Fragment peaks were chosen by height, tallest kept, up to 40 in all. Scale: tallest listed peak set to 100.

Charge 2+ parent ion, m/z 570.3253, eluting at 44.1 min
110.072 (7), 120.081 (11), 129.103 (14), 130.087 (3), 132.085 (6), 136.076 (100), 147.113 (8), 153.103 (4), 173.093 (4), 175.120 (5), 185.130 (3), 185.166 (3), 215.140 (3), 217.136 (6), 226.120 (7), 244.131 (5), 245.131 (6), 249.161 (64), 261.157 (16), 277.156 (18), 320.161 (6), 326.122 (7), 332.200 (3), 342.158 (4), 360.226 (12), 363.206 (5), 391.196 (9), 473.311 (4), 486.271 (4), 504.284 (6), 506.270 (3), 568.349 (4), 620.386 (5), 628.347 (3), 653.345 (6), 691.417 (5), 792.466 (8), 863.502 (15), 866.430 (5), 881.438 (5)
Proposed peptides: {"YLATAFIVNK": 0.99}
Modifications: none
Monoisotopic mass: 1138.6386 Da
Intensity explained: 73%
Bond coverage: 8 of 9
Residues the ladder does not order: Y1-L2
Assignments: {"immonium F": 120.081, "y1-H2O": 129.103, "y1-NH3": 130.087, "immonium Y": 136.076, "y1": 147.113, "internal AT": 173.093, "internal LA": 185.130, "y2-NH3": 244.131, "a2": 249.161, "y2": 261.157, "b2": 277.156, "internal TAF": 320.161, "internal AFI": 332.200, "y3": 360.226, "y4": 473.311, "y5": 620.386, "y6": 691.417, "y7": 792.466, "y8": 863.502}

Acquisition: Proteins were proteolysed with trypsin. Fragmentation technique: HCD.